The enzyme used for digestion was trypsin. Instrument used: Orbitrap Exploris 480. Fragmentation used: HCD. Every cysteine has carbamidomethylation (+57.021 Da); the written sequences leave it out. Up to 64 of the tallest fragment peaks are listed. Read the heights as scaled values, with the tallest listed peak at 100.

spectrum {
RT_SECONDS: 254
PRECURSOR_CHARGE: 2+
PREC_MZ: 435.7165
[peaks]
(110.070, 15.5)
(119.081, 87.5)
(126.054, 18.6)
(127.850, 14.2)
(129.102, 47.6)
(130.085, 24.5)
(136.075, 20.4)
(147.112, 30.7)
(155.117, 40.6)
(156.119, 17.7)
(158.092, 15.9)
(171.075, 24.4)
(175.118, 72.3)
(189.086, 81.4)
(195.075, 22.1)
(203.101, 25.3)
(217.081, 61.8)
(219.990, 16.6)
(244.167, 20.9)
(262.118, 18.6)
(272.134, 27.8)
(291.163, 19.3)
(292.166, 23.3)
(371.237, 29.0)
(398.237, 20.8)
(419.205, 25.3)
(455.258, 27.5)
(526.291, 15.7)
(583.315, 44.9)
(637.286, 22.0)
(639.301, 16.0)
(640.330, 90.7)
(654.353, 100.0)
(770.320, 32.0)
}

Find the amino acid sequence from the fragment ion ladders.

Precursor: m/z 435.7165; charge: 2+; neutral mass: 869.418 Da.

y ladder, starting at 19.018 for water plus a proton, read from the C-terminus:
y1 147.112: +128.094 = K
y2 244.167: +97.055 = P
y4 398.237: +154.070 = a gap (could be G + P, in either order)
y5 455.258: +57.021 = G
y6 526.291: +71.033 = A
y7 583.315: +57.024 = G
y8 654.353: +71.038 = A
From the final y ion to the whole peptide (MH+): 216.07 = a gap (could be D + T, or E + S, in either order)

Reading, N- to C-terminus: (216.07 Da)AGAG(154.070 Da)PK (unresolved stretches are given as masses).

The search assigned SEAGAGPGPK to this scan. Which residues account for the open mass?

The gap of 216.07 is SE, calculated 216.075.
The gap of 154.070 is PG, calculated 154.074.
Peptide mass: 869.424 Da (calculated).

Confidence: 0.99
Fragment ions: 654.353 -> y(8) | 189.086 -> a(2) | 217.081 -> b(2) | 129.102 -> y(1)-18 | 583.315 -> y(7) | 147.112 -> y(1) | 455.258 -> y(5) | 130.085 -> y(1)-17 | 244.167 -> y(2) | 398.237 -> y(4) | 526.291 -> y(6)